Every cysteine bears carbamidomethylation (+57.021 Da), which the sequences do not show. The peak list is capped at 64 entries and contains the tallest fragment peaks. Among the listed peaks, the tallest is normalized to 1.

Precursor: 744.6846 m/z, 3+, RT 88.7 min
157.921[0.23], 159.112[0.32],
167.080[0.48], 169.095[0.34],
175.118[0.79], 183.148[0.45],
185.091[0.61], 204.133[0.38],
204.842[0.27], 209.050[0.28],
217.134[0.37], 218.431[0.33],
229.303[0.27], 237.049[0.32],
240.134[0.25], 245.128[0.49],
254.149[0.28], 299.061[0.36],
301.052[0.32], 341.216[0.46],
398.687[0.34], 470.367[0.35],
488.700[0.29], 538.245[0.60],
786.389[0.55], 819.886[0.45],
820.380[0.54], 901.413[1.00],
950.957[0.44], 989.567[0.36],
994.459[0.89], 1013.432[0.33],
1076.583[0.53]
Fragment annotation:
ion	m/z
y1	175.12
y8^2+	538.25
y13^2+	819.89
y14^2+	901.41
y15^2+	950.96
y16^2+	994.46
b2	245.13
a2	217.13
y13^2+ isotope	820.38
Suggested sequence: FPSVYSFITDDELEEERR (fairly high)
Error: -2.8 ppm | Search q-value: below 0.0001 | Protein: DNA 3'-5' helicase (NITMOv2_1186, A0A0K2G9J8) | Location: 591-608 | Taxon: Nitrospira moscoviensis | Order taken from the database: F1-P2, S6-D10, D11-R17

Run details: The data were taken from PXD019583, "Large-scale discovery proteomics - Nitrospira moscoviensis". Source organism: Nitrospira moscoviensis. Conditions of this sample: run type: fraction series; strain: M-1; genome: NZ_CP011801.1; material: cells; medium: NOB mineral salts medium with nitrite; setting: membrane bioreactor, steady state; extract: soluble protein fraction, high pH reversed-phase fractionated; fraction: high pH fraction 8. The peptides come from proteins digested with trypsin. Analysis was carried out on Q Exactive.